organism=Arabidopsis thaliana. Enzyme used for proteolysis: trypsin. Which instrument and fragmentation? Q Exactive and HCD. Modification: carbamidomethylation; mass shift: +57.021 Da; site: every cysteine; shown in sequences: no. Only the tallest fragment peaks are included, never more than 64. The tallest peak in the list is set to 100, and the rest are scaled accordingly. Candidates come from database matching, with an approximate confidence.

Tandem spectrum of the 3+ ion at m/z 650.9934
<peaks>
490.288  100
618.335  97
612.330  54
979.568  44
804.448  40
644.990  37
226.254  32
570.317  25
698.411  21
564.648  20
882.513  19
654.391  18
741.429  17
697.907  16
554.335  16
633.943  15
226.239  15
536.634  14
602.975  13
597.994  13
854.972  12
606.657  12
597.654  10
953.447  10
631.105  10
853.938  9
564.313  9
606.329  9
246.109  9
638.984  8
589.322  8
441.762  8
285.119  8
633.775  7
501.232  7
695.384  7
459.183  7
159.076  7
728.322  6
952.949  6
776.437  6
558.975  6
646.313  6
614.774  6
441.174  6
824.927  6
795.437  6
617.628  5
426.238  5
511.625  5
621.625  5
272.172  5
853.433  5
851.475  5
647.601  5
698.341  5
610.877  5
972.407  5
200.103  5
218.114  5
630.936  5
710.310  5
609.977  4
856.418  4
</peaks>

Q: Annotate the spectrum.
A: {"882.513": "y8", "441.762": "y8^2", "979.568": "y9 +P", "490.288": "y9^2", "554.335": "y10^2 +K", "610.877": "y11^2 +L", "654.391": "y12^2 +S", "697.907": "y13^2 +S", "741.429": "y14^2 +S", "824.927": "y15^2 +S[+79.9663]", "853.433": "y16^2 +G", "602.975": "y17^3 +T", "246.109": "b3 +SGT", "972.407": "b10", "804.448": "y16-H3PO4^2", "854.972": "y17-H3PO4^2", "285.119": "b4-H2O", "459.183": "b6-H3PO4", "853.938": "b18-H3PO4^2", "218.114": "a3", "618.335": "parent-H3PO4^3", "644.990": "parent-H2O^3", "159.076": "int GT", "698.411": "y13^2 M+1"}

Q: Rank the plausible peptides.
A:
  SGTGS[+79.9663]SSSLKPPGQTRPVK - 95%
  SGTGSS[+79.9663]SSLKPPGQTRPVK - 5%